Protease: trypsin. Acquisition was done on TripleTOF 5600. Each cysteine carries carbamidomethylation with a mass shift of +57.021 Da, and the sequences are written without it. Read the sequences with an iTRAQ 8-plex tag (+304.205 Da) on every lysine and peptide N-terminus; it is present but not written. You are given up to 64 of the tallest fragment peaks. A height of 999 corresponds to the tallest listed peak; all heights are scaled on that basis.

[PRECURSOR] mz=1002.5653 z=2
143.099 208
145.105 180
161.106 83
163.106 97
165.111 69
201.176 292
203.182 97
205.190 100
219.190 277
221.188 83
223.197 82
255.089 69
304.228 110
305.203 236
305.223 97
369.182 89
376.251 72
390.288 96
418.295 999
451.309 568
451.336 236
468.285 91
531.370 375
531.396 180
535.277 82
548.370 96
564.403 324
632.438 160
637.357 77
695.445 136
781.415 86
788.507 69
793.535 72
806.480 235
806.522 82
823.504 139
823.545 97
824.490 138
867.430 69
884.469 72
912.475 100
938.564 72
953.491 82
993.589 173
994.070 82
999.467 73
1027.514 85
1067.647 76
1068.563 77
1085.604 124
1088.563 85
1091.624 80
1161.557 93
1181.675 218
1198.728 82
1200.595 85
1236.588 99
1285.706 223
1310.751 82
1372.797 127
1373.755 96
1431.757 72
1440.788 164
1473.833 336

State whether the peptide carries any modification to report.
No, nothing to report.

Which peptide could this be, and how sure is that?
IITSSIFDQMLK, 0.99

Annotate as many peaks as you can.
418.295 = b1 | 451.309 = y1 | 531.370 = b2 | 564.403 = y2 | 632.438 = b3 | 695.445 = y3 | 806.480 = b5 | 823.504 = y4 | 993.589 = prec-H2O²⁺ | 994.070 = prec-NH3²⁺ | 1068.563 = y6-NH3 | 1085.604 = y6 | 1181.675 = b8 | 1285.706 = y8 | 1440.788 = b10

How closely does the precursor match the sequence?
-21.3 ppm, based on a calculated m/z of 1002.5866.

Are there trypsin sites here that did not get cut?
No.

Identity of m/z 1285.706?
The peak at m/z 1285.706 belongs to y8, i.e. the last 8 residues (SIFDQMLK), charge 1+.